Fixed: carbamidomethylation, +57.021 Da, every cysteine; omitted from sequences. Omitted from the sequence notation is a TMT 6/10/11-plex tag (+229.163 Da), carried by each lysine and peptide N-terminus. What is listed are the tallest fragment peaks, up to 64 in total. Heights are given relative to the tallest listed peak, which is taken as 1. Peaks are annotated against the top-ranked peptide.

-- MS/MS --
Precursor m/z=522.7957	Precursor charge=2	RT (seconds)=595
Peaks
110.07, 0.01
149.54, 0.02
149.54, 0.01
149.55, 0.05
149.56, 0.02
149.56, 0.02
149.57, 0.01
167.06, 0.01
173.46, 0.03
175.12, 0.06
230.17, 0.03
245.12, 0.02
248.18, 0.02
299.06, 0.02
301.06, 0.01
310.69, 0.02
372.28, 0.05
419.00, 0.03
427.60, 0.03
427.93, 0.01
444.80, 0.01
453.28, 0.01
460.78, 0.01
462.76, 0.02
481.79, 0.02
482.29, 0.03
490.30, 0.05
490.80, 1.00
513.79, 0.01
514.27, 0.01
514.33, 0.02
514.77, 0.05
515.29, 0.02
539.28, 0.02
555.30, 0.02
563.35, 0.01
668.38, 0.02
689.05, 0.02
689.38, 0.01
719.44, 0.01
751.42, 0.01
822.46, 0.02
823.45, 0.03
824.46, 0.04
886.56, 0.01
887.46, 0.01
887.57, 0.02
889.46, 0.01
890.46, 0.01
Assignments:
175.12: y1+ +R
555.30: y5+
668.38: y6+ +I
490.30: b2+ +M[Oxidation]I
245.12: y2-NH3+
563.35: b3-CH4SO+
719.44: b5-CH4SO+
490.80: p-CH4SO++
513.79: p-H2O++
110.07: Imm-H
230.17: whole tag
Proposed sequence: M[Oxidation]IHGVSR - fairly confident, 90%
PTMs: oxidation on M1 | Elemental formula: C41[13C]4H78N13[15N]O12S | Mass error: +1.9 ppm | Bond coverage: 3 of 6

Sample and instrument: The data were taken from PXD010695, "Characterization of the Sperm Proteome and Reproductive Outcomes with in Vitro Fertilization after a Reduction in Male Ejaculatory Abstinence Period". This one is from Homo sapiens. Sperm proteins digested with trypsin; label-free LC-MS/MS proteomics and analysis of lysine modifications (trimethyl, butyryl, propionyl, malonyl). Experimental condition: material: sperm from semen; clinical group: normal. Protein digestion was performed with trypsin. Instrument used: Orbitrap Fusion. Fragmentation used: HCD.